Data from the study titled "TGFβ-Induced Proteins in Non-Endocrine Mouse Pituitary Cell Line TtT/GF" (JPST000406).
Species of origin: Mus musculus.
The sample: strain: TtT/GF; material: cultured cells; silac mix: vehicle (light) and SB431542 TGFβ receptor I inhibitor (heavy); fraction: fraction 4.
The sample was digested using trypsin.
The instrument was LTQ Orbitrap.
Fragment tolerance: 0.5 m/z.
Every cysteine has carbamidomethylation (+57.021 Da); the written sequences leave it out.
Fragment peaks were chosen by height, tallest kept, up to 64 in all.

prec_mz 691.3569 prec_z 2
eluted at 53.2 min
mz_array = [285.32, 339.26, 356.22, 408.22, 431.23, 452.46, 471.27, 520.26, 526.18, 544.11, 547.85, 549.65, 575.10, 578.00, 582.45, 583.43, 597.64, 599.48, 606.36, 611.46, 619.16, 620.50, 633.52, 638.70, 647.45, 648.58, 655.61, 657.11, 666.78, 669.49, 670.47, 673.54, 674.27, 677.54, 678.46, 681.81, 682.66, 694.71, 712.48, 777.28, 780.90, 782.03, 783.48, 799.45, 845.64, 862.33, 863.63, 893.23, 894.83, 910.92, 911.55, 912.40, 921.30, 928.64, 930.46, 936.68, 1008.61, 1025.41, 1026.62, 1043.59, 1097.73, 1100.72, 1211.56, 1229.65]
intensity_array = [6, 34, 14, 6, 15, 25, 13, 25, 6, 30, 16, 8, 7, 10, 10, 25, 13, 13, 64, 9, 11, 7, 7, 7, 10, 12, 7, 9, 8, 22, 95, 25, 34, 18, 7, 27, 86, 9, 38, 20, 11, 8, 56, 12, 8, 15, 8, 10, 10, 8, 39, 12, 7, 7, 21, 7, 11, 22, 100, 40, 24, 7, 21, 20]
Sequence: GLNADQLSMLGEK[Label:13C(6)]
Estimated confidence: 99%
Precursor mass error: -1.6 ppm | Matched intensity: 61% | Protein: Signal transducer and activator of transcription 1 (Stat1, P42225) | Species: Mus musculus | Precursor neutral mass: 1380.699 Da
Ions assigned:
- y9, 1026.62
- y6, 670.47
- parent-H2O++, 682.66
- y11++, 606.36
- y7, 783.48
- b10, 1043.59
- y8, 911.55
- b7, 712.48
- y3, 339.26
- y5, 583.43
- y4, 452.46
- y10, 1097.73
- b9, 930.46
- y11 or b12-H2O, 1211.56
- b12, 1229.65
- b4, 356.22
- b6, 599.48
- b5, 471.27
- y8 13C, 912.40
- b8, 799.45
- y9-H2O, 1008.61
- y10++, 549.65
- b11, 1100.72
- b3, 285.32